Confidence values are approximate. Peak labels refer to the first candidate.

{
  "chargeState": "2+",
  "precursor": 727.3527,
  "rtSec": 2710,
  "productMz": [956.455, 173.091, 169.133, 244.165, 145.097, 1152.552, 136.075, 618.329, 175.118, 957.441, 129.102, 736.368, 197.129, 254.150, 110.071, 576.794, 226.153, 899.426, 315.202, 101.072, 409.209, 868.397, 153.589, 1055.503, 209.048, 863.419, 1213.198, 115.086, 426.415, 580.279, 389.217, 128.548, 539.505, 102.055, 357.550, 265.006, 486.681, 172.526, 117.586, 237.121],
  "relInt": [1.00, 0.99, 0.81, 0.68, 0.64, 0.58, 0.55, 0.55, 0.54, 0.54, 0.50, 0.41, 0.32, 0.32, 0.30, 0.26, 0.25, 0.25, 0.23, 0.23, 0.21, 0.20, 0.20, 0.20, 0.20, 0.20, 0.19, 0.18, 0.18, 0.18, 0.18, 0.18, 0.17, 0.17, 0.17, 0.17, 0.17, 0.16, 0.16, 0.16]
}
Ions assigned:
- 175.12: y1
- 580.28: y5
- 736.37: y7
- 899.43: y8
- 956.46: y9
- 576.79: y11(2+)
- 173.09: b2
- 145.10: a2
- 254.15: internal-PVG
- 102.06: immonium E
- 136.08: immonium Y
Best candidate: TAEPVGYGVNGSFR
Posterior probability: 99%
Modifications: none; Chemical formula: C64H96N18O21; Error: -6.1 ppm; Intensity explained: 39%; Stretches of unproven order: T1-A2, P4-V5, G8-V9, N10-F13

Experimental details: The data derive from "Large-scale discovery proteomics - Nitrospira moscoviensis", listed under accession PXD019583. The analysed material came from Nitrospira moscoviensis. Proteolysis: trypsin. Which instrument? Q Exactive.